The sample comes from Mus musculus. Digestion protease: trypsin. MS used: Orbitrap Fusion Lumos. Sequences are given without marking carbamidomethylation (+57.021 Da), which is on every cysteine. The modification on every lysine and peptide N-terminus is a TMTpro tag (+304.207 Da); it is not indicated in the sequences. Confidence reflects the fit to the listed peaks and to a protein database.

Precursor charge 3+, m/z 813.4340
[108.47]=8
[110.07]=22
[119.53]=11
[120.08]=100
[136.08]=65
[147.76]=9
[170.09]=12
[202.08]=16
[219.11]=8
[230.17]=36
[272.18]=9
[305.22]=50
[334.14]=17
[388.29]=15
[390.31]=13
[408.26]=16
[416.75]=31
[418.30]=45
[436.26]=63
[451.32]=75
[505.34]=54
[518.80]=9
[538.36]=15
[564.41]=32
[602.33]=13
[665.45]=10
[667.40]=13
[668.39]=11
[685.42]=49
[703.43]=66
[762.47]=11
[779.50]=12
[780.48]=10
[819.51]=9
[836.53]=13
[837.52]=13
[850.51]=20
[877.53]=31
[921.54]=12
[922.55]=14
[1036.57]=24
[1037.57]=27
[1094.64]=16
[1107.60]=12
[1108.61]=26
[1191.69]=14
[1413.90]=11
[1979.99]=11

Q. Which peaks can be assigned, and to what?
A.
y1: 451.32
y2: 564.41
y3: 665.45
y4: 779.50
y5: 836.53
b1: 418.30
b2: 505.34
b4: 703.43
b5: 850.51
b6: 921.54
b7: 1036.57
b8: 1107.60
y4-17: 762.47
b4-18: 685.42
a1: 390.31
int(SN): 202.08
int(FA): 219.11
int(FAD): 334.14
immonium F: 120.08
immonium Y: 136.08
intact tag: 305.22
b7 13C: 1037.57

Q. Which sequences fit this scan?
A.
1) ISPTFADAYSNMGNTLK - 0.99

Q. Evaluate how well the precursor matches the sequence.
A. Taking 813.4342 as the calculated m/z, the error equals -0.3 ppm.

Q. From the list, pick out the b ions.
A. b1, b2, b4, b5, b6, b7 and b8.

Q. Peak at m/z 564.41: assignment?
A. The ion at m/z 564.41 is y2, corresponding to the last 2 residues (LK), charge 1+.

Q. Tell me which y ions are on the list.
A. y1, y2, y3, y4 and y5.